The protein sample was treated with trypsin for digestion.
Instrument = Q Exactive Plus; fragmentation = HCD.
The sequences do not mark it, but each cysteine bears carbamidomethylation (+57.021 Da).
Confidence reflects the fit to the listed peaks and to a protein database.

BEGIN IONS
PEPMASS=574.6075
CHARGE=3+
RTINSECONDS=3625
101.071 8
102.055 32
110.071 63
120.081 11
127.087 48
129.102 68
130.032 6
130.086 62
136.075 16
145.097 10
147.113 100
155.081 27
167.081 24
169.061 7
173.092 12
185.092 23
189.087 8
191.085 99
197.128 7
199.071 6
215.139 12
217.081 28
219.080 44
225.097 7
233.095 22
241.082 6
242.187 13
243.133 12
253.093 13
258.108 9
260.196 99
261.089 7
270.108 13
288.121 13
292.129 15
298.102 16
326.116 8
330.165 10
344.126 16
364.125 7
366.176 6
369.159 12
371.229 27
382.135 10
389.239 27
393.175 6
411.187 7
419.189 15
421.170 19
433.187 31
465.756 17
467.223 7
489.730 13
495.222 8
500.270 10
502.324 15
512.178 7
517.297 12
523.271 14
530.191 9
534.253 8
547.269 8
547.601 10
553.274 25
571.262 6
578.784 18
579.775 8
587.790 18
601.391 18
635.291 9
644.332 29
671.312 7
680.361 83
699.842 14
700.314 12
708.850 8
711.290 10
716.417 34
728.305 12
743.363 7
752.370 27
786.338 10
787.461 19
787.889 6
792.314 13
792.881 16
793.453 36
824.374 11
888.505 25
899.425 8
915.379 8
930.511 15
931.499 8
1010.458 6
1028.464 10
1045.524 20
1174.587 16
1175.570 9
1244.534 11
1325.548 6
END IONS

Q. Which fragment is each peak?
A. y1 = 147.11, y2 = 260.20, y3 = 389.24, y4 = 517.30, y5 = 680.36, y6 = 793.45, y7 = 930.51, y7++ = 465.76, y8 = 1045.52, y8++ = 523.27, y9++ = 587.79, y10++ = 644.33, y11++ = 708.85, y12++ = 752.37, y13++ = 787.89, b2 = 219.08, b7 = 792.31, y1-H2O = 129.10, y1-NH3 = 130.09, y2-H2O = 242.19, y3-H2O = 371.23, y4-NH3 = 500.27, y9-H2O++ = 578.78, y11-H2O++ = 699.84, y12-H2O++ = 743.36, b2-CH4SO = 155.08, b7-CH4SO = 728.31, a2 = 191.09, parent-CH4SO+++ = 553.27, internal-SE-CO = 189.09, internal-SE-H2O = 199.07, internal-EI-CO = 215.14, internal-SE = 217.08, internal-DH-CO = 225.10, internal-EI = 243.13, internal-DH = 253.09, internal-QE = 258.11, internal-ASE-H2O = 270.11, internal-ASE = 288.12, internal-YQ = 292.13, internal-SEI = 330.17, internal-EDH-H2O = 364.13, internal-DHI = 366.18, internal-EDH = 382.14, internal-YQE = 421.17, internal-IEDH = 495.22, internal-IYQE = 534.25, imm Q = 101.07, imm E = 102.06, imm H = 110.07, imm Y = 136.08

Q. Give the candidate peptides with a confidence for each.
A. M[Oxidation]ASEIEDHIYQELK [very strong]
Probably mixed in: EMTADVIELK (2+, m/z 574.80): b2 = 261.09, y4 = 502.32, y5 = 601.39, y6 = 716.42, y7 = 787.46, y8 = 888.51